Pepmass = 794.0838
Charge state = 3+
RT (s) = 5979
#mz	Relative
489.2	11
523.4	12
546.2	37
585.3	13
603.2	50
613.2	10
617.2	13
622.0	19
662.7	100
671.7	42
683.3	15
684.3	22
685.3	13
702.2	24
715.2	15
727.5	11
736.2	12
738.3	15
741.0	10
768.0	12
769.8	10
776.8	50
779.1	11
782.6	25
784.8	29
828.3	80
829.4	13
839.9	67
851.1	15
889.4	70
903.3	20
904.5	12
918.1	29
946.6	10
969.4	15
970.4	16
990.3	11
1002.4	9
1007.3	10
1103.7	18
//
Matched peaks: {"y4": 489.2, "y5": 546.2, "y6": 603.2, "y7": 702.2, "b5": 715.2, "y14^2": 776.8, "b6": 828.3, "b6 M+1": 829.4, "b13^2": 839.9, "b14^2": 889.4, "b15^2": 918.1, "b16^2": 946.6, "y18^2 or b17^2": 990.3, "b19^2": 1103.7}
Top candidate: [TMT6plex]-N[Deamidated]GDVVIPSDYFQIVGGSNLR
Conf.: 85%
Could also be: none of these, probability 15%
Mods: a TMT 6/10/11-plex tag on the N-terminus and deamidation on N1; Elemental formula: C103[13C]4H167N26[15N]O34; Precursor mass error: +0.9 ppm; Backbone bonds with an ion: 7 of 19; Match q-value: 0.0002; From protein: Netrin receptor DCC (Dcc, P70211); Location: 367-386; Residues the ladder does not order: N1-V5, P7-I13, S17-L19

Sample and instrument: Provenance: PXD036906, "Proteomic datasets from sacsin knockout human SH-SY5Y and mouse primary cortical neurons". Source organism: Mus musculus. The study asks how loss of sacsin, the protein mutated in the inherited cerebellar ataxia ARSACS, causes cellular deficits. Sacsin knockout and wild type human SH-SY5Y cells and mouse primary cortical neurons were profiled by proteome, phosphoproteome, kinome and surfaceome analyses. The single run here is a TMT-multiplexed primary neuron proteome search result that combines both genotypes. Proteolysis was carried out with trypsin. Fragmentation was done with CID. Fragment m/z values are accurate only to about 0.5.